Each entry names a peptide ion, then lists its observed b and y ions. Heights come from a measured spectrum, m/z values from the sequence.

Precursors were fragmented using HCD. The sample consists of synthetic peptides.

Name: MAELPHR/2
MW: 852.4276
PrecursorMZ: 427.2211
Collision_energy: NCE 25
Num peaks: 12
175.1190 14 y1
203.0849 46 b2
261.6610 1 y4^2+
312.1779 5 y2
326.1823 5 y5^2+
332.1275 55 b3
361.7008 17 y6^2+
409.2306 100 y3
445.2115 7 b4
522.3147 41 y4
651.3573 85 y5
722.3944 74 y6

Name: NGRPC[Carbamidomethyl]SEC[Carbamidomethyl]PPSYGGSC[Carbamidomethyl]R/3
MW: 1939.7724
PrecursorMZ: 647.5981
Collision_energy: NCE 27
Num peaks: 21
328.1728 5 b3
350.1476 1 y6^2+
401.1690 5 b7^2+
442.1900 6 y8^2+
479.2031 3 y4
481.1844 16 b8^2+
490.7164 100 y9^2+
529.7108 7 b9^2+
536.2245 15 y5
570.7317 6 y10^2+
578.2371 3 b10^2+
585.2562 2 b5
621.7532 3 b11^2+
672.2882 2 b6
699.2879 13 y6
786.3199 9 y7
801.3308 18 b7
807.3107 2 y14^2+
883.3727 31 y8
961.3615 51 b8
980.4254 27 y9

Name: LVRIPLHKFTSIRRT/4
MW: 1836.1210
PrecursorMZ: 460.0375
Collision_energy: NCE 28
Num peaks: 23
120.0655 5 y1
213.1598 1 b2
241.6761 3 b4^2+
290.2025 20 b5^2+
336.8698 3 y8^3+
346.7445 4 b6^2+
367.2194 3 y6^2+
369.2609 3 b3
382.5561 51 y9^3+
415.2740 16 b7^2+
440.7536 50 y7^2+
452.6017 5 y11^3+
479.3214 22 b8^2+
482.3449 13 b4
490.2964 2 y12^3+
504.8011 100 y8^2+
542.3301 10 y13^3+
573.3306 44 y9^2+
575.3529 11 y14^3+
629.8726 4 y10^2+
678.3989 3 y11^2+
692.4818 37 b6
829.5406 4 b7

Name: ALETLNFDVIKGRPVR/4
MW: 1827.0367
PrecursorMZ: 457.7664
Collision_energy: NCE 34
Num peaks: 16
175.1190 17 y1
185.1284 22 b2
292.6850 4 y5^2+
314.1711 3 b3
356.7325 9 y6^2+
371.2401 5 y3
396.2400 3 y10^3+
413.2745 15 y7^2+
434.2543 4 y11^3+
462.8087 37 y8^2+
520.3222 48 y9^2+
584.3627 5 y5
593.8564 59 y10^2+
650.8779 100 y11^2+
707.4199 27 y12^2+
757.9437 9 y13^2+

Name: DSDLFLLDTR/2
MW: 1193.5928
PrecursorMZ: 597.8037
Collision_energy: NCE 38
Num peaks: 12
175.1190 8 y1
203.0663 11 b2
276.1666 100 y2
318.0932 45 b3
391.1936 9 y3
431.1772 6 b4
504.2776 15 y4
578.2457 2 b5
617.3617 31 y5
764.4301 40 y6
877.5142 8 y7
992.5411 5 y8

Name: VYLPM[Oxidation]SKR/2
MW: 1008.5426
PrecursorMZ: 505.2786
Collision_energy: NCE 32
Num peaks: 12
175.1190 9 y1
263.1390 98 b2
317.6707 56 y5^2+
374.2127 29 y6^2+
376.2231 6 b3
390.2459 4 y3
455.7444 7 y7^2+
473.2758 8 b4
537.2814 5 y4
634.3341 100 y5
747.4182 29 y6
910.4815 7 y7

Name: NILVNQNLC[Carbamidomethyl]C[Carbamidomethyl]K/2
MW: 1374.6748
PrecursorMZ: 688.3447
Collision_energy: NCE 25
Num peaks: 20
147.1128 5 y1
228.1343 84 b2
307.1435 11 y2
341.2183 76 b3
440.2867 19 b4
467.1741 24 y3
468.7049 7 y7^2+
518.2391 4 y8^2+
554.3297 2 b5
574.7812 29 y9^2+
580.2582 10 y4
631.3232 5 y10^2+
682.3882 5 b6
694.3011 18 y5
796.4312 2 b7
822.3597 16 y6
909.5153 4 b8
936.4026 100 y7
1035.4711 81 y8
1148.5551 86 y9

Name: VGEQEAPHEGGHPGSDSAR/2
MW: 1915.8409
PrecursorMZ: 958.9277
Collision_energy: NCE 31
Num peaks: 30
175.1190 10 y1
286.1397 5 b3
333.1881 39 y3
414.1983 7 b4
535.2471 7 y5
543.2409 10 b5
592.2686 7 y6
603.7659 15 y12^2+
614.2780 12 b6
652.2924 63 y13^2+
687.8109 17 y14^2+
689.3213 98 y7
752.3322 12 y15^2+
816.3615 10 y16^2+
826.3802 12 y8
848.3897 12 b8
880.8828 7 y17^2+
883.4017 7 y9
909.3935 10 y18^2+
940.4232 51 y10
977.4323 17 b9
1034.4537 5 b10
1069.4657 29 y11
1091.4752 10 b11
1206.5247 15 y12
1228.5342 32 b12
1303.5774 100 y13
1374.6145 20 y14
1503.6571 7 y15
1584.6674 12 b16

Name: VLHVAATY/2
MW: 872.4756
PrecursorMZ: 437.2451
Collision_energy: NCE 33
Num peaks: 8
182.0812 100 y1
213.1598 3 b2
283.1288 21 y2
350.2187 90 b3
449.2871 28 b4
520.3242 35 b5
591.3613 32 b6
692.4090 6 b7

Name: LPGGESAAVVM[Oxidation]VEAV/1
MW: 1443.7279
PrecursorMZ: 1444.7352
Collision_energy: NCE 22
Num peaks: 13
663.3382 7 y6
683.3359 27 b8
782.4043 83 b9
833.4437 7 y8
881.4727 81 b10
904.4808 7 y9
991.5129 9 y10
1028.5081 50 b11
1127.5765 100 b12
1234.5984 31 y13
1256.6191 67 b13
1327.6562 82 b14
1331.6511 9 y14

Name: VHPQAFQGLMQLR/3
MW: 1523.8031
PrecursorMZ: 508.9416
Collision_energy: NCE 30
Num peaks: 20
175.1190 11 y1
237.1346 17 b2
274.1547 7 y4^2+
288.2030 8 y2
340.6794 4 b6^2+
404.7086 2 b7^2+
416.2616 27 y3
433.2194 10 b8^2+
462.2459 9 b4
533.2831 58 b5
547.3021 88 y4
644.8452 2 y11^2+
660.3862 16 y5
680.3515 30 b6
717.4076 100 y6
808.4100 6 b7
845.4662 19 y7
865.4315 32 b8
978.5156 6 b9
1063.5717 2 y9

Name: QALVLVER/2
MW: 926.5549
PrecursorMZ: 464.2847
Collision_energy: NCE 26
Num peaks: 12
175.1190 9 y1
200.1030 14 b2
304.1616 12 y2
308.1949 3 y5^2+
313.1870 12 b3
364.7369 1 y6^2+
403.2299 36 y3
412.2554 2 b4
516.3140 100 y4
615.3824 48 y5
728.4665 50 y6
799.5036 8 y7

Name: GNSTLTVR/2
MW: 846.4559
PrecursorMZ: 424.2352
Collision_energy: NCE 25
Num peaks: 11
172.0717 43 b2
175.1190 10 y1
244.6632 3 y4^2+
259.1037 10 b3
274.1874 11 y2
338.7030 3 y6^2+
360.1514 1 b4
375.2350 64 y3
488.3191 100 y4
589.3668 56 y5
676.3988 96 y6

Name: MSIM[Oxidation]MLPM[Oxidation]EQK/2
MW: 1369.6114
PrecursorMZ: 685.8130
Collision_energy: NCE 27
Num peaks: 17
147.1128 7 y1
219.0798 7 b2
275.1714 5 y2
332.1638 6 b3
404.2140 4 y3
479.1992 16 b4
520.2347 12 y8^2+
551.2494 3 y4
576.7767 14 y9^2+
610.2397 6 b5
648.3021 100 y5
723.3238 5 b6
761.3862 33 y6
892.4267 43 y7
1039.4620 24 y8
1152.5461 4 y9
1239.5781 1 y10